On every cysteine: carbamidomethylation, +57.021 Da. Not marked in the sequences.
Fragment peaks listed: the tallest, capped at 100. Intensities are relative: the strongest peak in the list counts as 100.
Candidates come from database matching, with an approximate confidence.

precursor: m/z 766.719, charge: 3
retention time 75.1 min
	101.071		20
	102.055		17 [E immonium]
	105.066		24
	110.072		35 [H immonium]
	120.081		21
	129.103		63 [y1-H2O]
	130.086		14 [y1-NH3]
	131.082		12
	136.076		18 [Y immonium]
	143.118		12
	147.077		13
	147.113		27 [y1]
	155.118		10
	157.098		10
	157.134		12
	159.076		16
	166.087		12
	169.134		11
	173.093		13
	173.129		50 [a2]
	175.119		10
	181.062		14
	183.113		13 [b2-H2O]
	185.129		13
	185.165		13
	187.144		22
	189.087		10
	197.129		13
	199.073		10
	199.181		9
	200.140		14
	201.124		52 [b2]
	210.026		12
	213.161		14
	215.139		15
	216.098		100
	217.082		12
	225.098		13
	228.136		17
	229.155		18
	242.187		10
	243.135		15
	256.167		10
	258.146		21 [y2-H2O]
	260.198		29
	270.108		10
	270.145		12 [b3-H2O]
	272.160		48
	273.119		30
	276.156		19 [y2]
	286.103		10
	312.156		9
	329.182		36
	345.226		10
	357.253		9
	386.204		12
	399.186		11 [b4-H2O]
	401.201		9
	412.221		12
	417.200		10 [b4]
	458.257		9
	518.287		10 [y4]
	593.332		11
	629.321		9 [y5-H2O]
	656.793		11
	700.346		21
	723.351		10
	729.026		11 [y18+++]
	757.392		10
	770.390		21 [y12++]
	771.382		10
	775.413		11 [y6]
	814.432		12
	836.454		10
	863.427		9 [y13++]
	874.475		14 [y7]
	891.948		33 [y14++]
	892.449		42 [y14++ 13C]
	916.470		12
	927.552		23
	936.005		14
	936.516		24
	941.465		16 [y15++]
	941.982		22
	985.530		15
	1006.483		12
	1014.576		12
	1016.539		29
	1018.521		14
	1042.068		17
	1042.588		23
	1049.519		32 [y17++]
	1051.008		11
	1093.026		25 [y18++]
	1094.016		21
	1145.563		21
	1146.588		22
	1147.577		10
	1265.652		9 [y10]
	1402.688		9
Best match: LSSEVGWHHYDIVKELEEK 99%
Theoretical neutral mass: 2297.1328 Da
Backbone bonds with an ion: 12 of 18
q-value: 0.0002
Precursor neutral mass: 2297.135 Da
Residues whose order the peaks leave open: S3-E4, Y10-I12, K14-E15, L16-E17
Likely also present: SANLEGDDGLTLGLR (2+, m/z 765.89): b2 159.076, y1 175.119, b3 273.119, y3 345.226, b4 386.204, y10 1016.539

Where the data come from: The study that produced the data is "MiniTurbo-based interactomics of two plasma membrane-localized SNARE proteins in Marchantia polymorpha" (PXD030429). Material from Marchantia polymorpha was analysed. Protein digestion was performed with trypsin. Spectra were recorded on Q Exactive using HCD fragmentation.